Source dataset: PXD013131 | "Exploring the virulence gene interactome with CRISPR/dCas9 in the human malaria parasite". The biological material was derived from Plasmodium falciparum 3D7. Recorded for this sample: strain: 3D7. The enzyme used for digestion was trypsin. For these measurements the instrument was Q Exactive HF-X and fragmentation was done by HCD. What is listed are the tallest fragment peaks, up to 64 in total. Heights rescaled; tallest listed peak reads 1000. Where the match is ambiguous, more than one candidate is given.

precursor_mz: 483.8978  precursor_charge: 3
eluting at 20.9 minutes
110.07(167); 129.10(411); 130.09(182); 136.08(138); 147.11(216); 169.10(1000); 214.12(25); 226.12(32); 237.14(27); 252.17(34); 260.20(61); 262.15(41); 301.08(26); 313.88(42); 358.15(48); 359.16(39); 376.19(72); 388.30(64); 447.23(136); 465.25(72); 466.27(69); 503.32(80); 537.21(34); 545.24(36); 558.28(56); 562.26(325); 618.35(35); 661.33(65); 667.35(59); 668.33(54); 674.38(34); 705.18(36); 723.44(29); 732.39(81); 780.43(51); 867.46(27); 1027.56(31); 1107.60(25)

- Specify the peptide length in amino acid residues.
  12 residues long.

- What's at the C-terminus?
  Lysine, written K.

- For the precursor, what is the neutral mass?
  1448.672 Da = 3 × (m/z − 1.00728).

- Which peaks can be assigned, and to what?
  - immonium H, 110.07
- y1-H2O, 129.10
- y1-NH3, 130.09
- immonium Y, 136.08
- y1, 147.11
- y4++, 252.17
- y2, 260.20
- GYH internal, 358.15
- y3, 388.30
- y4, 503.32
- y9++, 558.28
- y5, 618.35
- y11++, 668.33
- y6, 732.39

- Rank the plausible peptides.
  NGYHVM[Oxidation]NDDKLK, probability 0.99

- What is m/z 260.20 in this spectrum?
  The ion observed at m/z 260.20 is y2. It represents the last 2 residues (LK), charge 1+.

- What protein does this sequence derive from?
  High molecular weight rhoptry protein 2 (RhopH2, C0H571), residues 632 to 643.

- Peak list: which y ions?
  y1, y2, y3, y4, y5, y6, y9 and y11.